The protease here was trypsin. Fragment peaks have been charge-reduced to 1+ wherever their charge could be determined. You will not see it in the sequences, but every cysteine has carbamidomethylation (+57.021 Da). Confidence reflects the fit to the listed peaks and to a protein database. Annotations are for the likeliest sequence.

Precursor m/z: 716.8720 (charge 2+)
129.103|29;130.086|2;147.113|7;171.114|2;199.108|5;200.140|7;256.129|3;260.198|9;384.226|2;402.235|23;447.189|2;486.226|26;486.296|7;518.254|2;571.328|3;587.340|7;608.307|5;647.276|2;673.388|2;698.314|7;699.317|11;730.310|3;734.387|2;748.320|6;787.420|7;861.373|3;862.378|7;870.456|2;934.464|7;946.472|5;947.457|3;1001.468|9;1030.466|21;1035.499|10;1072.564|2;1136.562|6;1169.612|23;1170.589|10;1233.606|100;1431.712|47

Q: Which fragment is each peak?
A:
y1: 147.11
y2: 260.20
y4: 486.30
y5: 587.34
y7: 787.42
y8: 934.46
y9: 1035.50
y9²⁺: 518.25
y10: 1136.56
y11: 1233.61
b2: 200.14
b9: 947.46
y1-H2O: 129.10
y1-NH3: 130.09
y8-CH4SO: 870.46
y11-CH4SO: 1169.61
y11-H2O²⁺: 608.31
int. PT-CO: 171.11
int. PT: 199.11
int. PTTM(+15.99): 447.19
int. PTTM(+15.99)AE: 647.28

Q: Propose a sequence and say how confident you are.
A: AKPTTM(+15.99)AETPELK (secure, 99%)

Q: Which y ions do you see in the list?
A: y1, y2, y4, y5, y7, y8, y9, y10 and y11.

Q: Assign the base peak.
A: For m/z 1233.606, the assignment is y11: the last 11 residues (PTTMAETPELK), charge 1+.

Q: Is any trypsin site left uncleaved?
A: No, none.